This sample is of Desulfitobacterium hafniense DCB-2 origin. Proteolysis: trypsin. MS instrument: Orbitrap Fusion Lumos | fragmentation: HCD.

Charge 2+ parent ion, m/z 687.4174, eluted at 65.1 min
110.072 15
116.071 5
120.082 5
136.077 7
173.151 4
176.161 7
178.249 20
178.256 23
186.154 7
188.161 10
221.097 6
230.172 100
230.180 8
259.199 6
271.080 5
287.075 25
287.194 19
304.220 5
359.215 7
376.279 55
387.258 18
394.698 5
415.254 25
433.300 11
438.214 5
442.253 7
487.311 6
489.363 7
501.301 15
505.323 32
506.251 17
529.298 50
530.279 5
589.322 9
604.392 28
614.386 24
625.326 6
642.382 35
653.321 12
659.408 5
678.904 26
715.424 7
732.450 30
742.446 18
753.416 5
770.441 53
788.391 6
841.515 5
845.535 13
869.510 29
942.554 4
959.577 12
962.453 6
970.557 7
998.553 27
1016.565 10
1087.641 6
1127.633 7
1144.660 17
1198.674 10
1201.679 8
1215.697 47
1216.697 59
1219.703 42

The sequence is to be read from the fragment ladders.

The precursor appears at m/z 687.4174 with charge 2+; its neutral mass is 1372.820 Da.

y-ion series, C-terminus onward, starting at 19.018 (water plus a proton):
y1 376.279: +357.261 = K(+229.16)
y2 505.323: +129.044 = E
y3 604.392: +99.069 = V
y4 732.450: +128.058 = Q
y5 845.535: +113.085 = L/I
y6 959.577: +114.042 = N
y7 1087.641: +128.064 = Q
From the last y ion to the intact peptide (MH+): 286.19 = G with the terminal +229.16

b ladder (N-terminus first), start = proton (1.007):
b1 287.194: +286.187 = G with the terminal +229.16
b2 415.254: +128.060 = Q
b3 529.298: +114.044 = N
b4 642.382: +113.084 = L/I
b5 770.441: +128.059 = Q
b6 869.510: +99.069 = V
b7 998.553: +129.043 = E
Subtract the last b ion from the whole peptide (MH+, less water): 357.26 = K(+229.16)

The sequence assigned to this spectrum is (tmt)-GQNLQVEK(tmt), and its computed mass is 1372.808 Da. Note that the steps do not separate L from I.

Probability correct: 0.99
Explained peaks: 230.172 whole tag | 259.199 a1 | 287.194 b1 | 376.279 y1 | 387.258 a2 | 415.254 b2 | 487.311 y2-H2O | 501.301 a3 | 505.323 y2 | 529.298 b3 | 604.392 y3 | 614.386 a4 | 642.382 b4 | 678.904 precursor-NH3^2 | 715.424 y4-NH3 | 732.450 y4 | 742.446 a5 | 753.416 b5-NH3 | 770.441 b5 | 841.515 a6 | 845.535 y5 | 869.510 b6 | 942.554 y6-NH3 | 959.577 y6 | 970.557 a7 | 998.553 b7 | 1087.641 y7